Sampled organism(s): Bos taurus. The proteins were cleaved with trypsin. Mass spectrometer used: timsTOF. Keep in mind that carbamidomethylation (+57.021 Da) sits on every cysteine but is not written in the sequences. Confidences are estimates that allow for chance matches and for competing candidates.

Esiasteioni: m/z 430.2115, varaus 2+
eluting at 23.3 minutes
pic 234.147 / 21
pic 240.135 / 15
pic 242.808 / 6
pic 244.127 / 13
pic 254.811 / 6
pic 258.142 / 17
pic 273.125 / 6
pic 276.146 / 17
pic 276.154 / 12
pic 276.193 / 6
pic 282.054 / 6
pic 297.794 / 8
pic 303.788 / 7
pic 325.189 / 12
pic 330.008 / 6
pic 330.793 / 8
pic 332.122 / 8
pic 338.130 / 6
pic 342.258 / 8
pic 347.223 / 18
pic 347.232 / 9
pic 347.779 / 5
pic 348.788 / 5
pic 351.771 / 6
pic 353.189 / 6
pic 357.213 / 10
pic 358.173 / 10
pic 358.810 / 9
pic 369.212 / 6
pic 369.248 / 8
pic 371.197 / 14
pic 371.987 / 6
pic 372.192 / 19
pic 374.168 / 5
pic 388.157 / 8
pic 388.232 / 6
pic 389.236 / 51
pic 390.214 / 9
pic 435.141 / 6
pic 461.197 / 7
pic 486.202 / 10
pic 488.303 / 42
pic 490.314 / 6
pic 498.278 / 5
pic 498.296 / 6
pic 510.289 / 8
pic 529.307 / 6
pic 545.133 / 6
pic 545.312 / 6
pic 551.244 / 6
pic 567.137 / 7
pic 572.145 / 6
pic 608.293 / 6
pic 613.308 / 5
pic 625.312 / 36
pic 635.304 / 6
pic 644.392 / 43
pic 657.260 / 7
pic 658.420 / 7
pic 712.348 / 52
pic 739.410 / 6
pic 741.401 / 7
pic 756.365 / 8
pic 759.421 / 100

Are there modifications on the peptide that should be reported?
No, none to report.

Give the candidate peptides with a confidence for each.
FSDYISK, probability 99%

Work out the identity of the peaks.
234.15 (y2); 347.23 (y3); 510.29 (y4); 625.31 (y5); 712.35 (y6); 608.29 (y5-NH3); 332.12 (b3-H2O)
Looks chimeric with: VDGVVLEK/2 at m/z 429.75, with 276.15 (y2); 389.24 (y3); 488.30 (y4); 644.39 (y6); 759.42 (y7)